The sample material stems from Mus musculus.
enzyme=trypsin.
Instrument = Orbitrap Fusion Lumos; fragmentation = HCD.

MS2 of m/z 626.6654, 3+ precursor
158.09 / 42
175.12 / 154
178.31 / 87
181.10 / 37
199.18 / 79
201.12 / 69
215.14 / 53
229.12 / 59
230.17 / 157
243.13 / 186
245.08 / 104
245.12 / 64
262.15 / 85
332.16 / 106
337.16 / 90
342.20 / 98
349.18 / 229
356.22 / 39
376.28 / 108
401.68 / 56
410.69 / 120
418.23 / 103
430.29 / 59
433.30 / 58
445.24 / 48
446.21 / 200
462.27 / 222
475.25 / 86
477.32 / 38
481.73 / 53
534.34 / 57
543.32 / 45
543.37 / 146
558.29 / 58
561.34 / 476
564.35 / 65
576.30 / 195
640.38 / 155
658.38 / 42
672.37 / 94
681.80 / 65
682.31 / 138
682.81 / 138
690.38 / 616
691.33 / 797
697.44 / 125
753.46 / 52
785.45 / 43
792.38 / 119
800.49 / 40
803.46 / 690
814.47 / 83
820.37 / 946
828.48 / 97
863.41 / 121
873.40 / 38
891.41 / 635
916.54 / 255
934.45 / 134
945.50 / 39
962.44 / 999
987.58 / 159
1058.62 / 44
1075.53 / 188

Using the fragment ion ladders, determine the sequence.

The precursor sits at m/z 626.6654 with charge 3+, so the neutral mass is 1876.974 Da.

Start at 19.018 (water plus a proton) and follow the y series from the C-terminus:
y1 175.12: +156.10 = R
y2 262.15: +87.03 = S
y3 349.18: +87.03 = S
y4 462.27: +113.09 = L/I
y5 561.34: +99.07 = V
y6 690.38: +129.04 = E
y7 803.46: +113.08 = L/I
y8 916.54: +113.08 = L/I
y9 987.58: +71.04 = A
y10 1058.62: +71.04 = A
From the end of the y ladder to the whole peptide (MH+): 819.36 = a stretch of undetermined residues

b series from the N-terminal end, starting value H+ (1.007):
b2 418.23: +417.22 = a gap consistent with G + M, or S + T, after taking off the terminal +229.16
b3 475.25: +57.02 = G
b4 576.30: +101.05 = T
b5 691.33: +115.03 = D
b6 820.37: +129.04 = E
b7 891.41: +71.04 = A
b8 962.44: +71.03 = A
b9 1075.53: +113.09 = L/I

Together the steps give (417.22 Da)GTDEAALLEVLSSR, with each open stretch written as its mass. Leu and Ile weigh the same, so both are written L.

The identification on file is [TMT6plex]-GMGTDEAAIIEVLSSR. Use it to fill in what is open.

- [TMT6plex]-GM: calculated 417.225, observed 417.22
The whole peptide comes to 1876.977 Da, against 1876.974 measured.

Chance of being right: 0.99
Ion assignments: [(158.09, "y1-NH3"), (175.12, "y1"), (201.12, "int(LS)"), (215.14, "int(IE-CO)"), (229.12, "int(EV)"), (230.17, "tag ion"), (243.13, "int(IE)"), (245.08, "int(DE)"), (245.12, "y2-NH3"), (262.15, "y2"), (332.16, "y3-NH3"), (342.20, "int(IEV)"), (349.18, "y3"), (356.22, "int(IIE)"), (418.23, "b2"), (445.24, "y4-NH3"), (462.27, "y4"), (475.25, "b3"), (543.32, "y5-H2O"), (558.29, "b4-H2O"), (561.34, "y5"), (576.30, "b4"), (672.37, "y6-H2O"), (690.38, "y6"), (691.33, "b5"), (785.45, "y7-H2O"), (792.38, "a6"), (803.46, "y7"), (820.37, "b6"), (863.41, "a7"), (873.40, "b7-H2O"), (891.41, "b7"), (916.54, "y8"), (934.45, "a8"), (962.44, "b8"), (987.58, "y9"), (1058.62, "y10"), (1075.53, "b9")]